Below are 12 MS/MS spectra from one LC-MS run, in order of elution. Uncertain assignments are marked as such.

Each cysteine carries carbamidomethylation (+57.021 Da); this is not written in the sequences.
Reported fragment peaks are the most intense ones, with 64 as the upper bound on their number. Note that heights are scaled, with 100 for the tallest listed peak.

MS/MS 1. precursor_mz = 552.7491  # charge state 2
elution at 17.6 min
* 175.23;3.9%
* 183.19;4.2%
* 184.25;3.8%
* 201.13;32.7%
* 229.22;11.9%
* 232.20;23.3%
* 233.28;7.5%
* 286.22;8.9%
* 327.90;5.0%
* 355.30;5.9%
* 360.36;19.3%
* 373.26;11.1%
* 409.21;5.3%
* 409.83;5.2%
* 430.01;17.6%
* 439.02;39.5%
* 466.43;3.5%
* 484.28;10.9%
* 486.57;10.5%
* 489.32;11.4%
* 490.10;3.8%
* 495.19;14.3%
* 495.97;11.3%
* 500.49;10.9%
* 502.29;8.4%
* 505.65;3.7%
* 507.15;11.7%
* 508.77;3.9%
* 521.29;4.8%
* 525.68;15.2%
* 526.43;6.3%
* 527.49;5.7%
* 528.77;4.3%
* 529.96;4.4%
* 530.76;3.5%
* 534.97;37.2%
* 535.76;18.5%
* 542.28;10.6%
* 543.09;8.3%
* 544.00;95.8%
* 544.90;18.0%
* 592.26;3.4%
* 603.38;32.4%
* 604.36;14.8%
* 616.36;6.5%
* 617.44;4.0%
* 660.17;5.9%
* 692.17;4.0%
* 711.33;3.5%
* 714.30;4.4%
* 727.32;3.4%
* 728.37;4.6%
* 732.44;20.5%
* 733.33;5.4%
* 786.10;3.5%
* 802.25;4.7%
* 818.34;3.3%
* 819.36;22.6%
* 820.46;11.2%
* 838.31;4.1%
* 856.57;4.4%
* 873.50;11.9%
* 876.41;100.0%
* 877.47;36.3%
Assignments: 175.23 [y1], 232.20 [y2], 360.36 [y3], 489.32 [y4], 603.38 [y5], 732.44 [y6], 819.36 [y7], 876.41 [y8], 439.02 [y8++], 229.22 [b2], 286.22 [b3], 373.26 [b4], 502.29 [b5], 616.36 [b6], 873.50 [b8], 355.30 [b4-H2O], 484.28 [b5-H2O], 727.32 [b7-H2O], 728.37 [b7-NH3], 201.13 [a2], 544.00 [p-H2O++], 604.36 [y5 isotope], 733.33 [y6 isotope], 820.46 [y7 isotope], 877.47 [y8 isotope]
Plausible peptides:
- N[Deamidated]LGSENEQGR	99%
Molecular formula: C42H69N15O20
Theoretical neutral mass: 1103.4843 Da
Residues the ladder does not order: N1-L2

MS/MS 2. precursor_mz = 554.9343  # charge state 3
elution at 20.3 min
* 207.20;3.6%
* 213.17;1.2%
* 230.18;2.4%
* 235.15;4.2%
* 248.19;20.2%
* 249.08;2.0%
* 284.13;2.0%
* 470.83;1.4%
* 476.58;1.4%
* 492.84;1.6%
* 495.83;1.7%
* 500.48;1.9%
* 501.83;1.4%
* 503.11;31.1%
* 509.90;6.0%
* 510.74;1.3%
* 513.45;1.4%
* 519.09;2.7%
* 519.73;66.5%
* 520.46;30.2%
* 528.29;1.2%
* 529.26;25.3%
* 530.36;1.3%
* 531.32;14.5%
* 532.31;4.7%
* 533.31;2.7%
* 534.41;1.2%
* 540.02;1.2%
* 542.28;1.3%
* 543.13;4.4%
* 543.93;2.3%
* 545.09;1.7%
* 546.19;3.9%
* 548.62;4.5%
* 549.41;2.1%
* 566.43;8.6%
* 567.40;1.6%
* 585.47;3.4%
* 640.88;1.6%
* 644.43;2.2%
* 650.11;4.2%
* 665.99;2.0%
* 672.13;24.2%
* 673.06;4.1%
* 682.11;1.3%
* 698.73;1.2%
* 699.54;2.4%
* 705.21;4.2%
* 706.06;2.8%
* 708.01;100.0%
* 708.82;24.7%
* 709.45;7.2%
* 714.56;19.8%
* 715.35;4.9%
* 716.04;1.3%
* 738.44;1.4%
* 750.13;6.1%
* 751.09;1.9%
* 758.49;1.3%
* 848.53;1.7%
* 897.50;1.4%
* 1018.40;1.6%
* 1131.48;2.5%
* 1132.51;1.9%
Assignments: 248.19 [y2], 531.32 [y5], 644.43 [y6], 519.73 [y9++], 585.47 [y10++], 714.56 [y12++], 235.15 [b2], 509.90 [b8++], 1131.48 [b9], 566.43 [b9++], 708.01 [b12++], 230.18 [y2-H2O], 207.20 [a2], 532.31 [y5 isotope], 1132.51 [b9 isotope]
Plausible peptides:
- YAEEMKEHLPADTK isolated at M+1	99%
Molecular formula: C72H112N18O25S
Theoretical neutral mass: 1660.7767 Da
Residues the ladder does not order: Y1-A2, K6-H8, P10-D12, T13-K14

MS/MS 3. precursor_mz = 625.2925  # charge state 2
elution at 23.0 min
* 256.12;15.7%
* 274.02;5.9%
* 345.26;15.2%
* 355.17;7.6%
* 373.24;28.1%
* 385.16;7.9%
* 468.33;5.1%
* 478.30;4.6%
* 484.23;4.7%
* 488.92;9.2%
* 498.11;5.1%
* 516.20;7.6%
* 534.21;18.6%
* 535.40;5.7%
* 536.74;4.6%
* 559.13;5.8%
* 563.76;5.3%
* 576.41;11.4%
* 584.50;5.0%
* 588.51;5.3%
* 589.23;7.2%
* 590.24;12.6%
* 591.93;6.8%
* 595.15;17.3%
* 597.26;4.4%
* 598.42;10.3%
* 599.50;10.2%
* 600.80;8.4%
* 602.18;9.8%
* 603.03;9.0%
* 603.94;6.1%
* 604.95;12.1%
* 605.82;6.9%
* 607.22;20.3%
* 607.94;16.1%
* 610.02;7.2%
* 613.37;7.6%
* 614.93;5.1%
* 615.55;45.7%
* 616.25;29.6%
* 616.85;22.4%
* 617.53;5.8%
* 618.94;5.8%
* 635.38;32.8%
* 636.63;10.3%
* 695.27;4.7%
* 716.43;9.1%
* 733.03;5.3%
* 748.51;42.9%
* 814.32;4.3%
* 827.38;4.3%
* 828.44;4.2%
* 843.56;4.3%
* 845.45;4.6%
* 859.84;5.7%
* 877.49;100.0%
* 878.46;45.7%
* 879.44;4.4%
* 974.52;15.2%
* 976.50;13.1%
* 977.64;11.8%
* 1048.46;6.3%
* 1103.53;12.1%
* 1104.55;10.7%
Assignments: 534.21 [y4], 635.38 [y5], 748.51 [y6], 877.49 [y7], 976.50 [y8], 488.92 [y8++], 373.24 [b4], 615.55 [b6], 716.43 [b7], 845.45 [b8], 974.52 [b9], 1103.53 [b10], 516.20 [y4-H2O], 256.12 [b3-H2O], 355.17 [b4-H2O], 484.23 [b5-H2O], 597.26 [b6-H2O], 598.42 [b6-NH3], 827.38 [b8-H2O], 345.26 [a4], 616.25 [p-H2O++], 535.40 [y4 isotope], 878.46 [y7 isotope], 1104.55 [b10 isotope]
Plausible peptides:
- N[Deamidated]SAVEITEEEK	95%
Molecular formula: C51H84N12O24
Theoretical neutral mass: 1248.5721 Da
Residues the ladder does not order: N1-A3

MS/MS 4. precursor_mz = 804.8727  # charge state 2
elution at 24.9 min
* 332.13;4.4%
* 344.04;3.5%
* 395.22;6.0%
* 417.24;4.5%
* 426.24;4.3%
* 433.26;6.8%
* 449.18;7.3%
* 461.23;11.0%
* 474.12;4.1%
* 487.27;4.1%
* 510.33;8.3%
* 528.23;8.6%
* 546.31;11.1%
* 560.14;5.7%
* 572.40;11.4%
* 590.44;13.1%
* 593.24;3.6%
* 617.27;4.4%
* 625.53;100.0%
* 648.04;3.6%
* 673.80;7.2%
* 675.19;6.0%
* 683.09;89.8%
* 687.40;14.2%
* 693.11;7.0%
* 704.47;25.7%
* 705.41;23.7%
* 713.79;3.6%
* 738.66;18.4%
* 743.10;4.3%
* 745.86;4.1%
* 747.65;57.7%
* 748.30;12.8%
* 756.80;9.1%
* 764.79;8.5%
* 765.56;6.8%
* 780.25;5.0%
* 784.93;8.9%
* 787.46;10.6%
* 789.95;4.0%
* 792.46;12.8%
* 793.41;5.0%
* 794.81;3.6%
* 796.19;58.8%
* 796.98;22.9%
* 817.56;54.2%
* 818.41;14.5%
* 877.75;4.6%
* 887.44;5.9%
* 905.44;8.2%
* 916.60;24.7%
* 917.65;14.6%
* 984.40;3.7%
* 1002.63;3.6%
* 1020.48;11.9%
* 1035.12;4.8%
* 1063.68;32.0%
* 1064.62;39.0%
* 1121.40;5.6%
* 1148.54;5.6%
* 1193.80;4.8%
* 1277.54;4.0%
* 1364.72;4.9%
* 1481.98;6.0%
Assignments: 461.23 [y4], 590.44 [y5], 704.47 [y6], 817.56 [y7], 916.60 [y8], 1063.68 [y9], 625.53 [y11++], 1364.72 [y12], 683.09 [y12++], 747.65 [y13++], 417.24 [b4], 546.31 [b5], 792.46 [b7], 905.44 [b8], 1148.54 [b10], 1277.54 [b11], 572.40 [y5-H2O], 687.40 [y6-NH3], 738.66 [y13-H2O++], 528.23 [b5-H2O], 675.19 [b6-H2O], 887.44 [b8-H2O], 1002.63 [b9-NH3], 332.13 [a3], 796.19 [p-H2O++], 793.41 [b7 isotope], 818.41 [y7 isotope], 917.65 [y8 isotope]
Plausible peptides:
- DEN[Deamidated]GEFVLNEEGKK	95%
Molecular formula: C68H105N17O28
Theoretical neutral mass: 1607.7315 Da
Residues the ladder does not order: G12-K14

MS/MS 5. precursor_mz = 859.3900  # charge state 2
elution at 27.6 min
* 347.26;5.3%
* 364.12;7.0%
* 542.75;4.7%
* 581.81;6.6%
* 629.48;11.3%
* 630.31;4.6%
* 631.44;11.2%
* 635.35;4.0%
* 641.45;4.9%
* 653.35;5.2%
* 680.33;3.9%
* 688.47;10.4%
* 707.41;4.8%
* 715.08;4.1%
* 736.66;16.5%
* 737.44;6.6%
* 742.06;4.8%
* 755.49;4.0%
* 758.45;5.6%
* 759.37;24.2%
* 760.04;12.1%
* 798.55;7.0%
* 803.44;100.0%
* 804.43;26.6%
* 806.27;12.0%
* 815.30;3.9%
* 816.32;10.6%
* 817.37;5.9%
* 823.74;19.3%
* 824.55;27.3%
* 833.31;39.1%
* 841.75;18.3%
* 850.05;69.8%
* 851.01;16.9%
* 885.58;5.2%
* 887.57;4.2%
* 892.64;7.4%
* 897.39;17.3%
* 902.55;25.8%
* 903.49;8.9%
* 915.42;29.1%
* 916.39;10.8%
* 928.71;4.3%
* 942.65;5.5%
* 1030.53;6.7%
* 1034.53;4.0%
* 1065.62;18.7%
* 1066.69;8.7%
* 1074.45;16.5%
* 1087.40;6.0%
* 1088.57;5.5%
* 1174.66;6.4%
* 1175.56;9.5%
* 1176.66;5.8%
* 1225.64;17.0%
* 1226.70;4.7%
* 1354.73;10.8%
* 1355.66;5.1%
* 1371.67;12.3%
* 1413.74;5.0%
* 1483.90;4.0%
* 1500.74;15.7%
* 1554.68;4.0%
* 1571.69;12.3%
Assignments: 347.26 [y3], 631.44 [y6], 688.47 [y7], 803.44 [y8], 902.55 [y9], 1065.62 [y10], 1225.64 [y11], 1354.73 [y12], 759.37 [y13++], 653.35 [b5], 816.32 [b6], 915.42 [b7], 1030.53 [b8], 1087.40 [b9], 1371.67 [b12], 1500.74 [b13], 1571.69 [b14], 885.58 [y9-NH3], 635.35 [b5-H2O], 897.39 [b7-H2O], 1554.68 [b14-NH3], 887.57 [a7], 850.05 [p-H2O++], 804.43 [y8 isotope], 817.37 [b6 isotope], 903.49 [y9 isotope], 916.39 [b7 isotope], 1066.69 [y10 isotope], 1226.70 [y11 isotope], 1355.66 [y12 isotope]
Plausible peptides:
- SLYECYVN[Deamidated]GGNLEAK	99%
Molecular formula: C74H112N18O27S
Theoretical neutral mass: 1716.7665 Da
Residues the ladder does not order: S1-L2, G10-L12

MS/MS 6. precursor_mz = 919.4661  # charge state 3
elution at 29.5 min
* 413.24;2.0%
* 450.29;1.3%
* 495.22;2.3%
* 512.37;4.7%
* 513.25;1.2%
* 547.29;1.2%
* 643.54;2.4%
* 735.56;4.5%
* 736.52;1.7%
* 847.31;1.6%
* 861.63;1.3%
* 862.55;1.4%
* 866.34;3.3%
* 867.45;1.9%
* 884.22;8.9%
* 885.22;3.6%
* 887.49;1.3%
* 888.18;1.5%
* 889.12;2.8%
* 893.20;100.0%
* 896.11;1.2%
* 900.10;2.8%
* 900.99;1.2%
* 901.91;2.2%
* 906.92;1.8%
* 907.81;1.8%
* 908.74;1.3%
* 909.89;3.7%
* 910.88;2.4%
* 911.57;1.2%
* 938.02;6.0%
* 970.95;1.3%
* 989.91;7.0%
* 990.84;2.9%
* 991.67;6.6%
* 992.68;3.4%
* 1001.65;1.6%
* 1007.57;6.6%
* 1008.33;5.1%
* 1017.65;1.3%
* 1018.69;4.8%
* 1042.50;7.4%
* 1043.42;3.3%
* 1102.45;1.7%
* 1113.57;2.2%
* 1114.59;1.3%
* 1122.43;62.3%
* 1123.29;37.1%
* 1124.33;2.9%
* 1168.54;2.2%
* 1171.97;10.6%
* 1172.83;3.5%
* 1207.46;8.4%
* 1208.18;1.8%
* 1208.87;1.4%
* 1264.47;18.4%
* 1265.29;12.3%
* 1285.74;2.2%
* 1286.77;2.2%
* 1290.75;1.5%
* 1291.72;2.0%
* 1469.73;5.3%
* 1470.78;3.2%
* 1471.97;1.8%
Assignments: 1469.73 [y13], 735.56 [y13++], 1122.43 [y20++], 1171.97 [y21++], 1207.46 [y22++], 1264.47 [y23++], 413.24 [b4], 512.37 [b5], 1285.74 [b12], 643.54 [b12++], 495.22 [b5-NH3], 513.25 [b5 isotope], 1286.77 [b12 isotope], 1470.78 [y13 isotope]
Plausible peptides:
- NLNAVPMGFVEISHTDETPALENKK isolated at M+2	85%
- something unlisted	15%
Molecular formula: C120H192N32O40S
Theoretical neutral mass: 2753.3694 Da
Residues the ladder does not order: N1-L2, P6-I12, S13-K25

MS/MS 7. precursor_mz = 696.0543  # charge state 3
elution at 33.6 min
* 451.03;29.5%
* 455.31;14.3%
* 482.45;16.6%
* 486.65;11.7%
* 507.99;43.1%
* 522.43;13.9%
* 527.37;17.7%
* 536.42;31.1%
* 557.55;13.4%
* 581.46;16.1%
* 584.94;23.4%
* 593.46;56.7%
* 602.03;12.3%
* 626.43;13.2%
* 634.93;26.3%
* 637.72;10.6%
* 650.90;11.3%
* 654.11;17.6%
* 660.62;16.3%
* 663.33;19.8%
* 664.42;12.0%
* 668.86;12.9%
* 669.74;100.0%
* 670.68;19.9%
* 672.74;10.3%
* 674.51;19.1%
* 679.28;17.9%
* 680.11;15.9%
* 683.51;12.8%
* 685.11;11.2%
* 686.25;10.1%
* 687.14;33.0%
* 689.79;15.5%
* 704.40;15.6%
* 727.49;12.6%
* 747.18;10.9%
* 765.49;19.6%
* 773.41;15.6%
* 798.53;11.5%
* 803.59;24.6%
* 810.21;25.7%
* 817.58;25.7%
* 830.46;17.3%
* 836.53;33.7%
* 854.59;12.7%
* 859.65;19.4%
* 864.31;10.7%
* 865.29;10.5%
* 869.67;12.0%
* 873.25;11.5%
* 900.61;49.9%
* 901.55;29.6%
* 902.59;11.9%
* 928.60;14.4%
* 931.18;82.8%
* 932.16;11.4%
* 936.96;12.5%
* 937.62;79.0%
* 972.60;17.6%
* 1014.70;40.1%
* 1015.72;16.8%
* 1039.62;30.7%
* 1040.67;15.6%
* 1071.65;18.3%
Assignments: 704.40 [y6], 803.59 [y7], 900.61 [y8], 1014.70 [y9], 507.99 [y9++], 557.55 [y10++], 873.25 [y17++], 455.31 [b5], 972.60 [b10], 1071.65 [b11], 536.42 [b11++], 593.46 [b12++], 581.46 [b7-H2O], 901.55 [y8 isotope], 1015.72 [y9 isotope]
Plausible peptides:
- KLVGGGSMEIVNPVMEIALK isolated at M+1	90%
Molecular formula: C92H161N23O27S2
Theoretical neutral mass: 2084.1374 Da
Residues the ladder does not order: K1-V3, G6-I10, M15-K20

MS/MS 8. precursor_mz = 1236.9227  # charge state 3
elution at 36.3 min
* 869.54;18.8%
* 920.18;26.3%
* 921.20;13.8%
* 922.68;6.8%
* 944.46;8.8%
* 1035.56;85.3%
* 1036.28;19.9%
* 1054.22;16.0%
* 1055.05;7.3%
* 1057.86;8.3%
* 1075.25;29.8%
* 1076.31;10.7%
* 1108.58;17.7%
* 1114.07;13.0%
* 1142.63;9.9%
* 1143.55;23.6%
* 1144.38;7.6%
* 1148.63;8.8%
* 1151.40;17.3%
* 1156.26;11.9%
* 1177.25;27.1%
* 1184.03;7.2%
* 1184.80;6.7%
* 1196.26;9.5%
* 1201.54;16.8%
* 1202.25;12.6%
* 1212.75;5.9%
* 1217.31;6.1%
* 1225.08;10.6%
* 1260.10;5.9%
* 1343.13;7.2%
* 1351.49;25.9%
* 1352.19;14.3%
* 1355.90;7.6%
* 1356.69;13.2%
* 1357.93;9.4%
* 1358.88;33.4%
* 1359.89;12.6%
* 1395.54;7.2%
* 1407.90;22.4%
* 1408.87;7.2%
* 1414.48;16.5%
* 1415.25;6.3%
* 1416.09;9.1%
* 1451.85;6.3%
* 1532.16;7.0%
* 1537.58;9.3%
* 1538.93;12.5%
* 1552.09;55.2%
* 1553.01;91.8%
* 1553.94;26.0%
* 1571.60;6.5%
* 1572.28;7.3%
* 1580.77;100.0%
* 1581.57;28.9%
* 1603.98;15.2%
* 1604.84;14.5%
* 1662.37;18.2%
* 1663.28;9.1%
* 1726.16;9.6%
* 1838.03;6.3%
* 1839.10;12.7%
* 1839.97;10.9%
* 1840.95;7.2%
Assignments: 869.54 [y16++], 1075.25 [y20++], 1148.63 [y21++], 1177.25 [y22++], 1351.49 [y25++], 1407.90 [y26++], 1532.16 [y28++], 1580.77 [y29++], 1054.22 [y29+++], 1108.58 [y30+++], 1726.16 [y32++], 1395.54 [b13-NH3]
Plausible peptides:
- EQGAYPTFLGYQGFPNSICASVNEEVVHGIPGNR isolated at M+1	50%
- EQGAYPTFLGYQ[Deamidated]GFPNSICASVNEEVVHGIPGNR	15%
- EQGAYPTFLGYQGFPN[Deamidated]SICASVNEEVVHGIPGNR	5%
- EQGAYPTFLGYQGFPNSICASVN[Deamidated]EEVVHGIPGNR	5%
- something unlisted	25%

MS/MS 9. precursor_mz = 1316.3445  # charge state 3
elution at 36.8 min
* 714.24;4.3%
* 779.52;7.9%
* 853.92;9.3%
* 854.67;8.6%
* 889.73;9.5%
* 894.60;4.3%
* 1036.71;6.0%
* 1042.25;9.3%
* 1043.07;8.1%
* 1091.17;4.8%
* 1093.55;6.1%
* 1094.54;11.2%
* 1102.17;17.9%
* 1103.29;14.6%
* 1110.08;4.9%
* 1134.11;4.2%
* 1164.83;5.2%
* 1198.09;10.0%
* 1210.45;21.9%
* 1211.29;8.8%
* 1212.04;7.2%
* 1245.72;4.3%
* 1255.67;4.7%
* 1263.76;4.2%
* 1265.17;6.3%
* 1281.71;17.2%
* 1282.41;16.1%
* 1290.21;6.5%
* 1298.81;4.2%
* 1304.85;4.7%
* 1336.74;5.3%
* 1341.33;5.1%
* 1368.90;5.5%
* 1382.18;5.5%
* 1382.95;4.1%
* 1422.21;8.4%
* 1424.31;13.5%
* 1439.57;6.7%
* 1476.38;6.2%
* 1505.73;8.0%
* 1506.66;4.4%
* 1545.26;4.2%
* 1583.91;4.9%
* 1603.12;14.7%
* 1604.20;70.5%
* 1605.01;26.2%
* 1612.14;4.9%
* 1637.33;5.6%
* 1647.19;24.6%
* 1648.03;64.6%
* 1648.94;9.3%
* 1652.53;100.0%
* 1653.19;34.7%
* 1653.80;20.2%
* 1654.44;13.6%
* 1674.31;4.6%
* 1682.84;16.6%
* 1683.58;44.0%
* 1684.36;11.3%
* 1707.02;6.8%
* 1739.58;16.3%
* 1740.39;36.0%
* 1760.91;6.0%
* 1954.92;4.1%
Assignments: 779.52 [y6], 894.60 [y7], 1336.74 [y11], 1707.02 [y15], 853.92 [y15++], 889.73 [y16++], 1094.54 [y21++], 1265.17 [y25++], 1382.18 [y27++], 1476.38 [y29++], 1604.20 [y32++], 1647.19 [y33++], 1682.84 [y34++], 1739.58 [y35++], 1255.67 [b14], 1505.73 [b16], 1198.09 [b27++], 1506.66 [b16 isotope]
Plausible peptides:
- ADGLIIASPTGSTAYSLAAGGPVVAPGTDVMIVN[Deamidated]PICPHR	85%
- something unlisted	15%
Molecular formula: C173H280N46O55S2
Theoretical neutral mass: 3945.9969 Da
Residues the ladder does not order: A1-I5, P9-G11, S12-T13, L17-A19, G20-V24, P26-G27, T28-D29, V30-V33, P35-R40

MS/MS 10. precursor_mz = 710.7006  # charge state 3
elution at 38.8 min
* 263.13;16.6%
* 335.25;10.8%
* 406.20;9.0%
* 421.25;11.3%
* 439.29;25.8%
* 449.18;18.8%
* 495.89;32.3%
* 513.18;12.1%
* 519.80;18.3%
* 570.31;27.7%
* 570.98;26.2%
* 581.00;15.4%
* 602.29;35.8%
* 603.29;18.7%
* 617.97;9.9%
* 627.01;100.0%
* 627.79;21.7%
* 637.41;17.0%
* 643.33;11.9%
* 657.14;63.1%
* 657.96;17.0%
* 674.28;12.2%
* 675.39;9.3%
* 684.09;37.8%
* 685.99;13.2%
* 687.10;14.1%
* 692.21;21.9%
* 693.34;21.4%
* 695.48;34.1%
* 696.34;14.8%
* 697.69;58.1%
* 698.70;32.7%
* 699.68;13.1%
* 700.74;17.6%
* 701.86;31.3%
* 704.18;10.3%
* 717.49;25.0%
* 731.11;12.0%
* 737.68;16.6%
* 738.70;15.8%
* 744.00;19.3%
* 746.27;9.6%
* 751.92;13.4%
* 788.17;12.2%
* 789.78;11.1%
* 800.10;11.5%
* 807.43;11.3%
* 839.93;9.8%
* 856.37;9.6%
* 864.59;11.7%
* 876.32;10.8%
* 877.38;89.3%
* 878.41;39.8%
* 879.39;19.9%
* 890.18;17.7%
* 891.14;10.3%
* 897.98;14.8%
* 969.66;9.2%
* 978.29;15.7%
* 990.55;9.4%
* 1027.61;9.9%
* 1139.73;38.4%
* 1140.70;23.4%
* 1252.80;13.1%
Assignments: 335.25 [y2], 406.20 [y3], 602.29 [y5], 717.49 [y6], 877.38 [y7], 439.29 [y7++], 990.55 [y8], 495.89 [y8++], 581.00 [y10++], 637.41 [y11++], 687.10 [y12++], 744.00 [y13++], 864.59 [y15++], 643.33 [b7], 856.37 [b9], 969.66 [b10], 1139.73 [b12], 570.31 [b12++], 1252.80 [b13], 627.01 [b13++], 897.98 [b18++], 978.29 [b19++], 617.97 [b13-H2O++], 603.29 [y5 isotope], 878.41 [y7 isotope], 1140.70 [b12 isotope]
Plausible peptides:
- AASTALQNVLGLICDPVACR isolated at M+1	99%
Molecular formula: C89H153N27O29S2
Theoretical neutral mass: 2128.0769 Da
Residues the ladder does not order: A1-A5, L6-Q7, G11-L12, P16-V17

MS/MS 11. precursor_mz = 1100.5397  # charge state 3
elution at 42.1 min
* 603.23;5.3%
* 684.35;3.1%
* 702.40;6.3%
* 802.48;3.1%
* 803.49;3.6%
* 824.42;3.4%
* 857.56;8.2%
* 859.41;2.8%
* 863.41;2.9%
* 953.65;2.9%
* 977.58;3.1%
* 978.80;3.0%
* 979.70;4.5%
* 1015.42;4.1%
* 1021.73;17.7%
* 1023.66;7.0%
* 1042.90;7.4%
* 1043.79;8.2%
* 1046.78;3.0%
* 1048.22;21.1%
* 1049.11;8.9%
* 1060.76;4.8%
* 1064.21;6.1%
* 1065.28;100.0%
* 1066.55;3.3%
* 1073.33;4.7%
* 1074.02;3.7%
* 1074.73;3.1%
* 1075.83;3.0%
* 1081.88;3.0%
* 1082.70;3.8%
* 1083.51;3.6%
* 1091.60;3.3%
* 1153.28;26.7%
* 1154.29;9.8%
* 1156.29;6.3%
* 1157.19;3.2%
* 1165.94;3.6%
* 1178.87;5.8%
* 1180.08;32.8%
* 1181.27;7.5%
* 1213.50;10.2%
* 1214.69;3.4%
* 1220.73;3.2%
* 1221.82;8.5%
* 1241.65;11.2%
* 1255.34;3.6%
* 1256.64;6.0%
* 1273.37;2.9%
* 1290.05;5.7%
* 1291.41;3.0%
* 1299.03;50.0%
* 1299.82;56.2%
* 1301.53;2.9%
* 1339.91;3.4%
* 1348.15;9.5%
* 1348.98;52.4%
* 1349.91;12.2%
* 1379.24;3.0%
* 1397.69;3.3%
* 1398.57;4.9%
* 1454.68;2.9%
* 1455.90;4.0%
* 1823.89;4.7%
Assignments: 863.41 [y7], 1220.73 [y10], 1156.29 [y20++], 1241.65 [y22++], 1299.03 [y23++], 1348.15 [y24++], 1397.69 [y25++], 603.23 [b6], 702.40 [b7], 684.35 [b7-H2O], 859.41 [b17-H2O++], 1348.98 [y11 or b25++]
Plausible peptides:
- DDTGDVVN[Deamidated]GLNLGADDYITKPFIFDELLAR isolated at M+2	40%
- DDTGDVVNGLN[Deamidated]LGADDYITKPFIFDELLAR isolated at M+2	35%
- something unlisted	25%

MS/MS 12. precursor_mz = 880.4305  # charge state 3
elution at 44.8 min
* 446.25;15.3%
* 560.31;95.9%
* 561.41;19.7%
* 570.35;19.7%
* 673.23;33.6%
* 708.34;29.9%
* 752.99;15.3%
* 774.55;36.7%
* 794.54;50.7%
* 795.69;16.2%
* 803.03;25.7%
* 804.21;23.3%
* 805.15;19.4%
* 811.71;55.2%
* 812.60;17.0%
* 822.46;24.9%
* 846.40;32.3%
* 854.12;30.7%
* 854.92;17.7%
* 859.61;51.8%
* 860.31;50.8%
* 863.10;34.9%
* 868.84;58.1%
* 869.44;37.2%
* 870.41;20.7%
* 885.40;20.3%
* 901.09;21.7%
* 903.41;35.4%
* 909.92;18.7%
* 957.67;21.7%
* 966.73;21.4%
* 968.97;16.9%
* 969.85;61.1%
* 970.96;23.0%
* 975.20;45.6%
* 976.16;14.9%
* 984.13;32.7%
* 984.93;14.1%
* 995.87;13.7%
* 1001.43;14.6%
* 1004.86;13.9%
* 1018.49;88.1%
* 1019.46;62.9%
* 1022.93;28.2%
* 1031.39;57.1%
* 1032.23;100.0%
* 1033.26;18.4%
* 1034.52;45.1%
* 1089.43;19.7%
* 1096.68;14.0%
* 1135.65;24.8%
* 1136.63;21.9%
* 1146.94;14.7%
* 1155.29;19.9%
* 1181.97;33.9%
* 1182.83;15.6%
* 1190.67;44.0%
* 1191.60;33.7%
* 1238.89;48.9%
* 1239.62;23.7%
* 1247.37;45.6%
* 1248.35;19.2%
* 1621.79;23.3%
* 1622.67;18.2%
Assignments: 446.25 [y4], 560.31 [y5], 673.23 [y6], 774.55 [y7], 903.41 [y8], 1034.52 [y9], 1135.65 [y10], 1621.79 [y14], 811.71 [y14++], 909.92 [y16++], 966.73 [y17++], 1096.68 [y19++], 708.34 [b6], 822.46 [b7], 1018.49 [b9], 752.99 [b13++], 868.84 [b15++], 984.13 [b17++], 1155.29 [b20++], 1190.67 [b21++], 1247.37 [b22++], 885.40 [y8-H2O], 957.67 [y17-H2O++], 1001.43 [b9-NH3], 794.54 [b14-H2O++], 975.20 [b17-H2O++], 561.41 [y5 isotope], 1019.46 [b9 isotope], 1136.63 [y10 isotope], 1622.67 [y14 isotope]
Plausible peptides:
- M[Oxidation]N[Deamidated]GQIFNPVPFEITMETLNDALK	90%
- M[Oxidation]NGQ[Deamidated]IFNPVPFEITMETLNDALK	5%
Molecular formula: C117H183N27O38S2
Theoretical neutral mass: 2638.2659 Da
Residues the ladder does not order: M1-Q4, I5-F6, P8-V9, P10-I13

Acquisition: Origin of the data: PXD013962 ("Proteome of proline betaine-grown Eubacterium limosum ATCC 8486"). Taxonomy: Eubacterium limosum. The study asks which enzymes let the human gut acetogen Eubacterium limosum demethylate proline betaine to N-methyl proline. Cells grown on defined medium with proline betaine were profiled by proteomics, and the proteomes were compared with lactate-grown cells to find the proline betaine:tetrahydrofolate methyltransferase system. Sample details: strain: ATCC 8486; material: cells; medium: defined medium with 50 mM proline betaine; treatment: growth substrate proline betaine. The sample was digested using trypsin. Instrument used: Orbitrap Fusion. Low-resolution MS/MS; allow 0.5 m/z on fragment masses.